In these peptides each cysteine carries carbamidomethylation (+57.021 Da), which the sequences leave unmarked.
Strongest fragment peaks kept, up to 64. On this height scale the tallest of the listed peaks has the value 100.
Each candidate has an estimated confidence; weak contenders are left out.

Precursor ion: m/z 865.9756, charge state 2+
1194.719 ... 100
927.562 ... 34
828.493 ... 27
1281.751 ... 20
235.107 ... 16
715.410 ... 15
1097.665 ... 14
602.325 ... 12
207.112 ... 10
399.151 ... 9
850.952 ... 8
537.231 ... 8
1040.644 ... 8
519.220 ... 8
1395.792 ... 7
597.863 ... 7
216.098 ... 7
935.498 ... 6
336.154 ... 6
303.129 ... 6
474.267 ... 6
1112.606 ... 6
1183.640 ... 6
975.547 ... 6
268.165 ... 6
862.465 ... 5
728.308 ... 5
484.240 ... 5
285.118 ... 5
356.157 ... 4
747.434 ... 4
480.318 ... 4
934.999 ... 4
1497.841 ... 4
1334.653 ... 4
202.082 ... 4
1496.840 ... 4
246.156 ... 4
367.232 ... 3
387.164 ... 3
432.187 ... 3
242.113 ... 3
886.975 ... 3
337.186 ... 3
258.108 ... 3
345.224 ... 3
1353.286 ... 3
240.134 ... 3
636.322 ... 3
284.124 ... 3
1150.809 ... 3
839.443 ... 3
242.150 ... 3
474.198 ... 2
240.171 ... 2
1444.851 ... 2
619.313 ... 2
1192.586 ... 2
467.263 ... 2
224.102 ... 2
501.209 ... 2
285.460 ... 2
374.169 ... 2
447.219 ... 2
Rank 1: YATNSPGIVLLQEVAR (0.99)
Mass error: +0.2 ppm
Bond coverage: 13 of 15
Protein match: aspartyl aminopeptidase (CTHT_0070450, G0SHL4)
Residues: 390-405
Taxon: Chaetomium thermophilum
Residues whose order the peaks leave open: Y1-A2, A15-R16
Peaks accounted for: 246.156 [y2] | 345.224 [y3] | 474.267 [y4] | 602.325 [y5] | 715.410 [y6] | 828.493 [y7] | 927.562 [y8] | 1040.644 [y9] | 1097.665 [y10] | 1194.719 [y11] | 597.863 [y11++] | 1281.751 [y12] | 1395.792 [y13] | 1496.840 [y14] | 235.107 [b2] | 336.154 [b3] | 537.231 [b5] | 432.187 [b4-H2O] | 519.220 [b5-H2O] | 1112.606 [b11-NH3] | 207.112 [a2] | 202.082 [int(NS)] | 216.098 [int(TN)] | 224.102 [int(SPG-H2O)] | 242.113 [int(SPG)] | 242.150 [int(LQ)] | 258.108 [int(QE)] | 268.165 [int(PGI)] | 285.118 [int(TNS-H2O)] | 303.129 [int(TNS)] | 356.157 [int(NSPG)] | 367.232 [int(PGIV)] | 374.169 [int(ATNS)] | 480.318 [int(PGIVL)] | 1497.841 [y14 iso1]

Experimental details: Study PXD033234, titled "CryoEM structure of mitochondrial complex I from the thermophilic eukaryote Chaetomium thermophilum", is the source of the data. Sample species: Thermochaetoides thermophila. Experimental condition: material: purified mitochondrial complex I. Enzyme: trypsin. Run on Orbitrap Fusion Lumos, fragmented with HCD.